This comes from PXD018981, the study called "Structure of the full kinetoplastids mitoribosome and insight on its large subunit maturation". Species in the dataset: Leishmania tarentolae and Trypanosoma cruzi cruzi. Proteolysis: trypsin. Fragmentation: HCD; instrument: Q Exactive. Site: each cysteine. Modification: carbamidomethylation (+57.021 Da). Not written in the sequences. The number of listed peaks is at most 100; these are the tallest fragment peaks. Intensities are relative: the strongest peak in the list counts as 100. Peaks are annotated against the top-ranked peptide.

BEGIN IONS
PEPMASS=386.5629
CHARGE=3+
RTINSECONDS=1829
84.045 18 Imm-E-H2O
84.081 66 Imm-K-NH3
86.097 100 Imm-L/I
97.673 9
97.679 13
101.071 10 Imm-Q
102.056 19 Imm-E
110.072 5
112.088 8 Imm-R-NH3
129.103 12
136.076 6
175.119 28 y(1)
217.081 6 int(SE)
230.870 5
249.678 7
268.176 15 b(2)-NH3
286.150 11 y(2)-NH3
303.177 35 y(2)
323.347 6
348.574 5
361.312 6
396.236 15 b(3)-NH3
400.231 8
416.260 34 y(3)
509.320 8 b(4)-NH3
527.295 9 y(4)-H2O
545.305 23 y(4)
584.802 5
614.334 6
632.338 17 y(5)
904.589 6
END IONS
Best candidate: KRQLSELQR
Reliability: confident
Modified residues: none
Mass error: -0.7 ppm
Intensity explained: 81%
Cleavages seen: 5 of 8
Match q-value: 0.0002